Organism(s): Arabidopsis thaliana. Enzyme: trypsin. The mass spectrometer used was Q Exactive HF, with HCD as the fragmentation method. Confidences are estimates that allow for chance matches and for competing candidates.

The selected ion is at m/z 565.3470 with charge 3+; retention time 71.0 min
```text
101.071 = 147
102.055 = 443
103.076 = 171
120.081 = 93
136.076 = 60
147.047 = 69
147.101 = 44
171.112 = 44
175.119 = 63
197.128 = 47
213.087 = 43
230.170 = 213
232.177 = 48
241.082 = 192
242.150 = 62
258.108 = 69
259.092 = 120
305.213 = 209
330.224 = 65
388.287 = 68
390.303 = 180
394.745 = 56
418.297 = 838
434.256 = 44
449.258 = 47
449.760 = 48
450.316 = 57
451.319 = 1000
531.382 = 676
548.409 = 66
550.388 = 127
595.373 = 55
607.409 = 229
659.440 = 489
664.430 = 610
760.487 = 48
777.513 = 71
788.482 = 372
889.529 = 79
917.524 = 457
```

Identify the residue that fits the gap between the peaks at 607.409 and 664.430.
Between the peaks lies a gap of 57.021, matching glycine (G), for which the residue mass is 57.021.

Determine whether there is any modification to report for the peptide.
Yes. Reportable: a TMTpro tag on the N-terminus and a TMTpro tag on K10.

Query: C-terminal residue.
K, lysine.

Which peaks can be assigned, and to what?
y1 +K[+304.2071]: 451.319
y2 +V: 550.388
y3 +G: 607.409
y4 +G: 664.430
y5 +I: 777.513
b1 +[+304.2071]-I: 418.297
b2 +L: 531.382
b3 +Q: 659.440
b4 +E: 788.482
b5 +E: 917.524
y5-NH3: 760.487
y6-NH3: 889.529
a1: 390.303
IG internal: 171.112
EE-H2O internal: 241.082
LQ internal: 242.150
QE internal: 258.108
EE internal: 259.092
imm(Q): 101.071
imm(E): 102.055
intact tag: 305.213

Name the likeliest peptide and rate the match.
[+304.2071]-ILQEEIGGVK[+304.2071] - 99%

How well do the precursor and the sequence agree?
Theory gives m/z 565.3496; the error is then -4.7 ppm.